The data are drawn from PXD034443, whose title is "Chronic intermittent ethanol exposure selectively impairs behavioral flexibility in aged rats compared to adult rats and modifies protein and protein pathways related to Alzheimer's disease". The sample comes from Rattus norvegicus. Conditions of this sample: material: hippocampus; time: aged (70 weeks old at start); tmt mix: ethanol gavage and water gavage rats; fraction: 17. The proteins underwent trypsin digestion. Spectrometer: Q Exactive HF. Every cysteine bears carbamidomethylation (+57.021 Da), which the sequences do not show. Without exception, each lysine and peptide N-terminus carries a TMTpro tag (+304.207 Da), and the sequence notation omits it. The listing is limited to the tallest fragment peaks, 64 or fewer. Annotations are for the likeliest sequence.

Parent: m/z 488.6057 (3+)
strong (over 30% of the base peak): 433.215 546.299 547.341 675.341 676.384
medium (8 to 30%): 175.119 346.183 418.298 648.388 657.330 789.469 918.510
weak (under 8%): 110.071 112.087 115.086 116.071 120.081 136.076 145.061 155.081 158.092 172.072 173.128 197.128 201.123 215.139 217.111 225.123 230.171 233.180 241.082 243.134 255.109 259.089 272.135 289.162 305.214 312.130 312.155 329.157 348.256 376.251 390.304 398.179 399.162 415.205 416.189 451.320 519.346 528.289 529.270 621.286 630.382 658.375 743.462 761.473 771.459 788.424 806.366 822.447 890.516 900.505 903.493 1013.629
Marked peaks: 676.38 b3; 433.22 y4; 546.30 y5; 547.34 b2; 675.34 y6; 789.47 b4; 418.30 b1; 918.51 b5; 346.18 y3; 648.39 a3; 657.33 y6-H2O; 175.12 y1; 215.14 int EL-CO; 305.21 tag ion; 416.19 y4-NH3; 390.30 a1; 761.47 a4; 243.13 int EL; 272.14 y2-NH3; 788.42 y7; 519.35 a2; 329.16 y3-NH3; 890.52 a5; 158.09 y1-NH3; 529.27 y5-NH3; 658.38 b3-H2O; 528.29 y5-H2O; 289.16 y2; 112.09 R-NH3 immonium; 771.46 b4-H2O; 415.21 y4-H2O; 225.12 int EL-H2O; 145.06 int SG; 201.12 int LS; 900.51 b5-H2O; 173.13 int LS-CO; 217.11 y4(2+); 172.07 int GN
Match: LEELELSGNR
Conf.: confident, 99%
Precursor mass error: +0.0 ppm | Share of listed intensity explained: 91% | Cleavages seen: 9 of 9 | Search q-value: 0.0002